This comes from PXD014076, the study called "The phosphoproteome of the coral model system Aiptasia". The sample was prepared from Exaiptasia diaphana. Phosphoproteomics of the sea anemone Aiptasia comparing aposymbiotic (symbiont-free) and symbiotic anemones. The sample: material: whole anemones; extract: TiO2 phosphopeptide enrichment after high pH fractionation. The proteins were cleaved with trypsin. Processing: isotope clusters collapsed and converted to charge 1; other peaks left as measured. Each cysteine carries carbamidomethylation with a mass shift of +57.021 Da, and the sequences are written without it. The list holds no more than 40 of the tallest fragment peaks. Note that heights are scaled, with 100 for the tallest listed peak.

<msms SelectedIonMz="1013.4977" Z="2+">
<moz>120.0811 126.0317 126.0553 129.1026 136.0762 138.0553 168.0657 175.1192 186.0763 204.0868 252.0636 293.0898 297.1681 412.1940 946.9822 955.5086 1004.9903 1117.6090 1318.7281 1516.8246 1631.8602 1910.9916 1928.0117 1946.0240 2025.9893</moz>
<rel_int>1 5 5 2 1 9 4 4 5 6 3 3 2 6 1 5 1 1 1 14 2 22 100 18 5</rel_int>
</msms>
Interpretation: RAS[Phospho]DGAASLGAGIAQFNALR (prob. 60%)
Precursor neutral mass: 2024.981 Da
Peak labels: imm F = 120.0811, y1 = 175.1192, b3-98 = 297.1681, b4-98 = 412.1940, p-17(2+) = 1004.9903, y11 = 1117.6090, y16 = 1516.8246, y17 = 1631.8602, p = 2025.9893